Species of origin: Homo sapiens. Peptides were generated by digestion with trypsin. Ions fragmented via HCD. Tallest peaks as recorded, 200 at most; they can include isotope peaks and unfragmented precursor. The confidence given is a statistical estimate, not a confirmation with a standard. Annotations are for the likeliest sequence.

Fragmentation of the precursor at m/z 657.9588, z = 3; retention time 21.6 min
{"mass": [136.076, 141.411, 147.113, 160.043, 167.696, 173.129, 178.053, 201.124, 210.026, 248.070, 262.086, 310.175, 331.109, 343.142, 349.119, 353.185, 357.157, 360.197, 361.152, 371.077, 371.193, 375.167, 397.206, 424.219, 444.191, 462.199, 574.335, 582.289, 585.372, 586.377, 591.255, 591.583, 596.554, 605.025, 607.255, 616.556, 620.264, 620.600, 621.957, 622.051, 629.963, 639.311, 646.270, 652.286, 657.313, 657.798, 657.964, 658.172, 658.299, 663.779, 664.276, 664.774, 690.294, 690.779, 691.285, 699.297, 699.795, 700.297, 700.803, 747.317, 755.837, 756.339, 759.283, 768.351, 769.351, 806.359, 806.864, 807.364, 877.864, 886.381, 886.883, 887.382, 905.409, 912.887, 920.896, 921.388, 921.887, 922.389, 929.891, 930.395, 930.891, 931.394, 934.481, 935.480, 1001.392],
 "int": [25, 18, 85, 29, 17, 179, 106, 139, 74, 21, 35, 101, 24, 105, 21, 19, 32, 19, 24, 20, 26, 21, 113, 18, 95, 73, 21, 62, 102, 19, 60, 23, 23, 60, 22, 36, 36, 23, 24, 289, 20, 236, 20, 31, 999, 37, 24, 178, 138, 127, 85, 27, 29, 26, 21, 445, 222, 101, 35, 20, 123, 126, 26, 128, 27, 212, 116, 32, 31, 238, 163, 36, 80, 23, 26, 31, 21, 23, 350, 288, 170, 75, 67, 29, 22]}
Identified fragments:
147.113 → y1 +K
310.175 → y2 +Y
397.206 → y3 +S
582.289 → y5 +GQ
639.311 → y6 +G
768.351 → y7 +E
905.409 → y8 +H
663.779 → y11²⁺ +NRC(triox)
699.297 → y12²⁺ +A
755.837 → y13²⁺ +I
806.359 → y14²⁺ +T
886.381 → y15²⁺ +C(cam)
591.255 → y15³⁺
929.891 → y16²⁺ +S
620.264 → y16³⁺
201.124 → b2 +IS
361.152 → b3 +C(cam)
462.199 → b4 +T
690.294 → y12-H2O²⁺
690.779 → y12-NH3²⁺
747.317 → y13-NH3²⁺
877.864 → y15-NH3²⁺
920.896 → y16-H2O²⁺
343.142 → b3-H2O
444.191 → b4-H2O
173.129 → a2
652.286 → precursor-NH3³⁺
248.070 → int. SC(cam)
262.086 → int. C(cam)T
331.109 → int. SC(cam)T-H2O
349.119 → int. SC(cam)T
357.157 → int. C(cam)TI-H2O
375.167 → int. C(cam)TI
136.076 → Imm-Y
620.600 → y16³⁺ 13C
664.276 → y11²⁺ 13C
664.774 → y11²⁺ 13C2
691.285 → y12-NH3²⁺ 13C
699.795 → y12²⁺ 13C
700.297 → y12²⁺ 13C2
700.803 → y12²⁺ 13C3
756.339 → y13²⁺ 13C
769.351 → y7 13C
806.864 → y14²⁺ 13C
807.364 → y14²⁺ 13C2
886.883 → y15²⁺ 13C
887.382 → y15²⁺ 13C2
930.395 → y16²⁺ 13C
930.891 → y16²⁺ 13C2
931.394 → y16²⁺ 13C3
Proposed peptide: ISC(cam)TIANRC(triox)HEGGQSYK
Certainty: 85%
Elemental formula: C78H126N26O30S2; Monoisotopic mass: 1970.8575 Da; Explained intensity: 65%; Backbone bonds with an ion: 13 of 16; Protein: Fibronectin (FN1, P02751); Protein's organism: Homo sapiens; Observed mass: 1970.855 Da